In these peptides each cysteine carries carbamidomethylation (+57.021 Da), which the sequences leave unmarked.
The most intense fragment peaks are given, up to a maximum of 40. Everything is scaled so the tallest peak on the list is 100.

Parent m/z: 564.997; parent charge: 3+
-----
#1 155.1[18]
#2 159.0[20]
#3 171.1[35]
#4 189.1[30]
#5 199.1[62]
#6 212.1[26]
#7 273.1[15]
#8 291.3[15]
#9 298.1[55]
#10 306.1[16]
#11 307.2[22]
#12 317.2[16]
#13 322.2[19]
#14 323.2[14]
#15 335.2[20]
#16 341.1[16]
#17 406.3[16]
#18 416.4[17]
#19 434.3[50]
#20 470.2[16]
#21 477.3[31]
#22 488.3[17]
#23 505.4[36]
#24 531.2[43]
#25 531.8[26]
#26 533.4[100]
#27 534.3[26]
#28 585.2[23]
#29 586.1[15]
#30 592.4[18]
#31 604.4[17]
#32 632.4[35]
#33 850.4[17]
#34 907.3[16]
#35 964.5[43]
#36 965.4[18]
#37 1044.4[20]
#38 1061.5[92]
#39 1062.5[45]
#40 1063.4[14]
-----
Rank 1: K[+8.0142]VVVVVPNEEDWK[+8.0142]K[+8.0142]
Conf.: firm, 99%
PTMs: a heavy SILAC label on K1, a heavy SILAC label on K13 and a heavy SILAC label on K14
Monoisotopic mass: 1691.9673 Da
Explained intensity: 65%
Protein: Heterogeneous nuclear ribonucleoprotein U-like protein 2 (HNRNPUL2, Q1KMD3)
Location: 558-571
Measured neutral mass: 1691.969 Da
Residues whose order the peaks leave open: K1-V3
Fragment annotation:
mz,ion
155.1,y1+
159.0,Imm-W
273.1,y2-H2O+
291.3,y2+
307.2,a3+
317.2,b3-H2O+ or b6++
322.2,y7+++
335.2,b3+
406.3,a4+
434.3,b4+
477.3,y3+
505.4,a5+
531.2,y8++
533.4,b5+
534.3,b5+ isotope
592.4,y4+
604.4,a6+
632.4,b6+
850.4,y6+
964.5,y7+
965.4,y7+ isotope
1044.4,y8-NH3+
1061.5,y8+
1062.5,y8+ isotope

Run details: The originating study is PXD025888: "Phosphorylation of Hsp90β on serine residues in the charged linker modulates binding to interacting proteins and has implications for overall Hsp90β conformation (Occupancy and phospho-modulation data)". The biological material was derived from Homo sapiens. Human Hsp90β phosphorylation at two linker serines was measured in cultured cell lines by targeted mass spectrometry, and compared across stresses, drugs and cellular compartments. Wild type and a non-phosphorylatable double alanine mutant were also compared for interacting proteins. For these measurements the instrument was Orbitrap Fusion. Fragment m/z values are accurate only to about 0.5.